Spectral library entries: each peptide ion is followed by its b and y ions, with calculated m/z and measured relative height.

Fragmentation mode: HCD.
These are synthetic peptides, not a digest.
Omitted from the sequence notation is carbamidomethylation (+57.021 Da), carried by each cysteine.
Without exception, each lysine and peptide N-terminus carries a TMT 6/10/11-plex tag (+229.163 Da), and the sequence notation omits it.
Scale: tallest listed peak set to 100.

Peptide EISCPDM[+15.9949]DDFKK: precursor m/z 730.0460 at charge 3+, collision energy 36
359.2128 <60> = b1
367.2704 <7> = y2++
376.2757 <24> = y1
440.8047 <100> = y3++
472.2969 <34> = b2
498.3181 <67> = y4++
555.8316 <11> = y5++
559.3289 <26> = b3
629.3493 <13> = y6++
719.3596 <39> = b4
733.5336 <6> = y2
735.3892 <8> = y8++
815.4045 <3> = y9++
816.4123 <2> = b5
858.9205 <6> = y10++
880.6021 <10> = y3
906.9310 <4> = b11++
915.4625 <5> = y11++
931.4393 <47> = b6
995.6290 <6> = y4
1110.6559 <5> = y5
1193.5016 <3> = b8
1469.7710 <1> = y8
1812.8549 <6> = b11

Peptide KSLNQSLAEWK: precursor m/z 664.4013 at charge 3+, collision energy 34
281.6812 <2> = y2++
294.2177 <5> = b1++
337.7337 <10> = b2++
376.2757 <42> = y1
394.2757 <15> = b3++
451.2972 <29> = b4++
515.3265 <56> = b5++
558.8425 <100> = b6++
562.3550 <51> = y2
587.4281 <4> = b1
615.3845 <58> = b7++
650.9031 <46> = b8++
674.4601 <2> = b2
691.3976 <30> = y3
715.4244 <33> = b9++
762.4348 <36> = y4
787.5442 <2> = b3
808.4641 <2> = b10++
875.5188 <11> = y5
901.5871 <4> = b4
962.5508 <9> = y6
1029.6458 <2> = b5
1090.6094 <2> = y7
1116.6777 <2> = b6
1204.6523 <2> = y8

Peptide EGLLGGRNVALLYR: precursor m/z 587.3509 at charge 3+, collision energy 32
175.1190 <100> = y1
226.1368 <1> = y3++
338.1823 <12> = y2
359.2128 <17> = b1
416.2343 <8> = b2
451.2664 <16> = y3
456.7769 <55> = b7++
502.8036 <3> = y8++
513.7983 <21> = b8++
529.3184 <37> = b3
559.8251 <7> = y10++
563.3325 <16> = b9++
564.3504 <22> = y4
598.8511 <39> = b10++
616.3671 <8> = y11++
635.3875 <46> = y5
642.4024 <25> = b4
655.3931 <86> = b11++
672.9092 <3> = y12++
699.4238 <9> = b5
701.4199 <27> = y13++
711.9351 <93> = b12++
734.4559 <13> = y6
793.4668 <43> = b13++
848.4988 <22> = y7
1309.7789 <1> = b11

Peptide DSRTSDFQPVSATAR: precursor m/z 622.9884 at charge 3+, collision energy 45
175.1190 <100> = y1
246.1561 <14> = y2
294.6688 <8> = b3++
345.1971 <37> = b1
347.2037 <4> = y3
388.7086 <6> = b5++
418.2408 <7> = y4
432.2292 <8> = b2
446.2221 <93> = b6++
505.2729 <26> = y5
519.7563 <18> = b7++
583.7856 <44> = b8++
604.3413 <14> = y6
632.3120 <17> = b9++
681.8462 <5> = b10++
701.3940 <53> = y7
725.3622 <4> = b11++
761.8840 <9> = y14++
829.4526 <4> = y8
891.4370 <10> = b6
976.5211 <14> = y9
1038.5054 <3> = b7
1091.5480 <6> = y10
1166.5640 <4> = b8
1178.5801 <3> = y11

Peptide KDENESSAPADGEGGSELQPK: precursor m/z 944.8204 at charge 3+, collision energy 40
351.7312 <15> = b2++
376.2757 <18> = y1
416.2525 <5> = b3++
473.3285 <100> = y2
537.7952 <19> = b5++
581.3112 <21> = b6++
587.4281 <6> = b1
601.3871 <7> = y3
615.8300 <22> = y10++
624.8273 <21> = b7++
660.3458 <14> = b8++
702.4550 <12> = b2
708.8621 <1> = y12++
714.4711 <6> = y4
744.3907 <2> = b10++
801.9042 <6> = b11++
831.4976 <4> = b3
843.5137 <3> = y5
894.9362 <2> = b13++
930.5458 <3> = y6
945.5406 <7> = b4
987.5672 <2> = y7
1044.5887 <6> = y8
1074.5831 <8> = b5
1161.6152 <6> = b6
1230.6527 <11> = y10
1248.6472 <10> = b7
1319.6843 <8> = b8
1345.6797 <2> = y11
1416.7371 <1> = b9
1513.7695 <2> = y13
1602.8011 <2> = b11

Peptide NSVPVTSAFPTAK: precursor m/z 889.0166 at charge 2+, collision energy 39
344.2131 <25> = b1
376.2757 <24> = y1
431.2452 <100> = b2
447.3128 <17> = y2
530.3136 <73> = b3
548.3605 <5> = y3
645.4133 <89> = y4
726.4348 <10> = b5
792.4817 <21> = y5
827.4824 <5> = b6
863.5188 <8> = y6
914.5145 <5> = b7
950.5508 <10> = y7
985.5516 <9> = b8
1051.5985 <10> = y8
1132.6200 <8> = b9
1150.6670 <2> = y9
1247.7197 <30> = y10
1346.7881 <2> = y11